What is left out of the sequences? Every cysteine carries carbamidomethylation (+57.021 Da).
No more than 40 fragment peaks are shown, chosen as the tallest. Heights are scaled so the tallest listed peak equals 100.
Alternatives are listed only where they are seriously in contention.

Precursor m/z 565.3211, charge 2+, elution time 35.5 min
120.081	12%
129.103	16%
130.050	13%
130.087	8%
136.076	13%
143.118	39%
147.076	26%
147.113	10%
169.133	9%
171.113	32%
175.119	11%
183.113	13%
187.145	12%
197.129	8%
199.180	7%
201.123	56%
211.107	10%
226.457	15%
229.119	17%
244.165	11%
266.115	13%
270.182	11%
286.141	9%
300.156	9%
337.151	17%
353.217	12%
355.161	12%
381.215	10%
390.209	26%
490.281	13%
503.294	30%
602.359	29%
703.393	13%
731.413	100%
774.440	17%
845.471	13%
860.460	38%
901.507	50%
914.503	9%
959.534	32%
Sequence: AVVEGAIMLAR - 0.99
Modified residues: none | Matched intensity: 24% | Backbone bonds with an ion: 4 of 10 | Order taken from the database: A1-V2, E4-I7, M8-A10
What each peak is:
- a2+, 143.118
- y8+, 860.460
- b2+, 171.113
- y9+, 959.534
- y4+, 490.281
- y1+, 175.119
- b3+, 270.182
- b4-H2O+, 381.215
- internal VEG, 286.141

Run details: The sample: organism: Mycobacterium smegmatis; material: cell lysate immunoprecipitate; treatment: anti-FLAG pull-down; time: 12 h growth. Enzyme used for proteolysis: trypsin. Instrument = orbitrap; fragmentation = HCD.